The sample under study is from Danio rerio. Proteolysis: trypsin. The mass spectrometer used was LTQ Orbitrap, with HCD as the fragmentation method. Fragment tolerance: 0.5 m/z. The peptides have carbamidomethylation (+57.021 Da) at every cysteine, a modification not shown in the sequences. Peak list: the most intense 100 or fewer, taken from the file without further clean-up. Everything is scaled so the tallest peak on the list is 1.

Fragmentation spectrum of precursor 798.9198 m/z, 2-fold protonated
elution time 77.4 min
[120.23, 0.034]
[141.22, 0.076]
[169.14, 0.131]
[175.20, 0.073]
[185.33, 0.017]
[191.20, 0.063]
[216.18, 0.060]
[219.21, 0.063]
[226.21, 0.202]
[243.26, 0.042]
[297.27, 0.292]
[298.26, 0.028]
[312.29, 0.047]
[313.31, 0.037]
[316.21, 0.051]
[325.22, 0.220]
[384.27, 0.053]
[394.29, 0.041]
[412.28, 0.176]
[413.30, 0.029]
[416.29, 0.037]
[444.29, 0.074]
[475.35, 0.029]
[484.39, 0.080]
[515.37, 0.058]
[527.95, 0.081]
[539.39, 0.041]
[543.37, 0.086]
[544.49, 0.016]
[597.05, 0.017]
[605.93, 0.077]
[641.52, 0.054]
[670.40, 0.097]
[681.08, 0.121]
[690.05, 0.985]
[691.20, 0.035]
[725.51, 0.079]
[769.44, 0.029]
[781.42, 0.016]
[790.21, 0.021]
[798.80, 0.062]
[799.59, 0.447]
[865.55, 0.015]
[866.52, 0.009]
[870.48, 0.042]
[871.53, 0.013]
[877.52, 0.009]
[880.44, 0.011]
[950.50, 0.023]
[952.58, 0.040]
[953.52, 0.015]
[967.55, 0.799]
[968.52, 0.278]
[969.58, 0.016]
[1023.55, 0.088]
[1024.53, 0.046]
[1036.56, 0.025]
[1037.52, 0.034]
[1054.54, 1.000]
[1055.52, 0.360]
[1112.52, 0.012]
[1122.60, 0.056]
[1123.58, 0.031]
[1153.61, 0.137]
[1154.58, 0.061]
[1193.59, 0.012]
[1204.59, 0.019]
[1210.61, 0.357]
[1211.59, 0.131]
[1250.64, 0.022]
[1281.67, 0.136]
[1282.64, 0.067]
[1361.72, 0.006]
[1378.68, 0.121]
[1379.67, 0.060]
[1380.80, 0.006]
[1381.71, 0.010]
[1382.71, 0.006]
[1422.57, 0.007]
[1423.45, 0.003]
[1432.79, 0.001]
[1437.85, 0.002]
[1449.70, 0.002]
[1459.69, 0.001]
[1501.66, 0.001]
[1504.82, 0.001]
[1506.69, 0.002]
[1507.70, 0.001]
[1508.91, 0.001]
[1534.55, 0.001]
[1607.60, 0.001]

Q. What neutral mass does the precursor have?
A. 1595.825 Da, found by subtracting 1.00728 from the m/z and multiplying the difference by 2.

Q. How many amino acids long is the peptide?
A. Length: 15 residues.

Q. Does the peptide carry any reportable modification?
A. No, nothing to report.

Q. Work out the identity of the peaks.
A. 175.20 = y1 +R; 312.29 = y2 +H; 539.39 = y4 +NL; 670.40 = y5 +M; 769.44 = y6 +V; 870.48 = y7 +T; 967.55 = y8 +P; 484.39 = y8 2+; 1054.54 = y9 +S; 527.95 = y9 2+; 1153.61 = y10 +V; 1210.61 = y11 +G; 605.93 = y11 2+; 1281.67 = y12 +A; 641.52 = y12 2+; 1378.68 = y13 +P; 690.05 = y13 2+; 725.51 = y14 2+ +A; 219.21 = b2 +FA; 316.21 = b3 +P; 444.29 = b5 +AG; 543.37 = b6 +V; 950.50 = y8-NH3; 475.35 = y8-H2O 2+; 1036.56 = y9-H2O; 1037.52 = y9-NH3; 681.08 = y13-H2O 2+; 191.20 = a2; 416.29 = a5; 515.37 = a6; 544.49 = b6 isotope; 871.53 = y7 isotope; 968.52 = y8 isotope; 1055.52 = y9 isotope; 1211.59 = y11 isotope; 1282.64 = y12 isotope; 1379.67 = y13 isotope

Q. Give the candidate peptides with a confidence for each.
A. FAPAGVSPTVMNLHR
Conf.: 99%
Other contenders: none

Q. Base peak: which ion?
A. The peak at m/z 1054.54 belongs to y9, i.e. the last 9 residues (SPTVMNLHR), charge 1+.

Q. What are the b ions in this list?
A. b2, b3, b5 and b6.

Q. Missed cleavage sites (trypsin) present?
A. None.